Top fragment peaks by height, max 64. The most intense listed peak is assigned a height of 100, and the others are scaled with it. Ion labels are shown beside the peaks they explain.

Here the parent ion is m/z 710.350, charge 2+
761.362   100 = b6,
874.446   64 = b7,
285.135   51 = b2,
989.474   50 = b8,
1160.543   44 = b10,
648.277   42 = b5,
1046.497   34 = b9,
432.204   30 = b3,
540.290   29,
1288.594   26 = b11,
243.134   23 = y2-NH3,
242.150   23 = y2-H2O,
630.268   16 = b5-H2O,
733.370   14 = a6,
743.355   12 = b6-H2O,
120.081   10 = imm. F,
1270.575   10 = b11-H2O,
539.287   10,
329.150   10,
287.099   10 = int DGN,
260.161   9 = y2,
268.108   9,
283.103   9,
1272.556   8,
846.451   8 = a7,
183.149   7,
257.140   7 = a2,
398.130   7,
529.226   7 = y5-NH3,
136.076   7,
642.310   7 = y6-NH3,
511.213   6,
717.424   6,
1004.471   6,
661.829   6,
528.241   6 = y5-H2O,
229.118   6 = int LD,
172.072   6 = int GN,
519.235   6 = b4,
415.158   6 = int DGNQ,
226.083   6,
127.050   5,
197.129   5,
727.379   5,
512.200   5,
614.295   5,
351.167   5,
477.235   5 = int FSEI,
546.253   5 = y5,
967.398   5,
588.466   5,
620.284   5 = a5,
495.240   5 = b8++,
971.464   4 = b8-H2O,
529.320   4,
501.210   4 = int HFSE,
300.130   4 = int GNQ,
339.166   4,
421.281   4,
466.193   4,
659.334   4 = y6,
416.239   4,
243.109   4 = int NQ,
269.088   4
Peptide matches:
- FHFSEILDGNQL (very strong)
Formula: C65H94N16O20
Monoisotopic mass: 1418.6830 Da
Share of listed intensity explained: 78%
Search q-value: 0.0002
Protein match: Cold shock domain-containing protein E1 (CSDE1, O75534)
Location: 374-385
Order not fixed by the main ion series: F1-H2

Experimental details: Taxon: Homo sapiens. Sample details: material: primary tumor tissue (colon); clinical group: colorectal adenocarcinoma; extract: HLA class I peptides (W6/32 immunoprecipitation). Measurement was carried out with no protease digestion. These spectra were measured on Orbitrap Ascend.